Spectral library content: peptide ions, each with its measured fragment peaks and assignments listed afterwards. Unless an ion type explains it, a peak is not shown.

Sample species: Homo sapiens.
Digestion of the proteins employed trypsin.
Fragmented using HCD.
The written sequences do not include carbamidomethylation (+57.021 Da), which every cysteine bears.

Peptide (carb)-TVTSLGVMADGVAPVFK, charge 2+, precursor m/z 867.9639
<pre>
(226.118;30.8) <b2-H2O>
(268.166;22.1) <int. VAP>
(294.181;28.2) <y2>
(327.167;17.9) <b3-H2O>
(345.177;20.4) <b3>
(414.199;57.3) <b4-H2O>
(490.303;100.0) <y4>
(527.285;32.3) <b5-H2O>
(561.341;37.9) <y5>
(602.314;51.6) <b6>
(701.392;28.9) <b7>
(717.427;20.5) <y7>
(832.453;31.6) <y8>
(903.489;33.4) <y9>
(1034.530;60.0) <y10>
(1133.596;19.5) <y11>
(1190.627;64.7) <y12>
</pre>
Confidence: very high

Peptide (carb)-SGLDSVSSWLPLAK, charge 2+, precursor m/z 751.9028
<pre>
(218.151;13.0) <y2>
(246.126;12.5) <int. SW-CO>
(273.156;15.2) <a3>
(274.122;8.6) <int. SW>
(286.140;9.8) <int. GLD>
(301.151;15.7) <b3>
(373.173;12.0) <int. GLDS>
(416.177;11.1) <b4>
(428.287;100.0) <y4>
(485.199;17.6) <b5-H2O>
(503.207;14.6) <b5>
(541.373;13.4) <y5>
(584.270;20.5) <b6-H2O>
(814.489;12.5) <y7>
(901.516;56.8) <y8>
(1000.585;11.1) <y9>
(1087.621;13.8) <y10>
(1202.644;18.2) <y11>
</pre>
Confidence: very high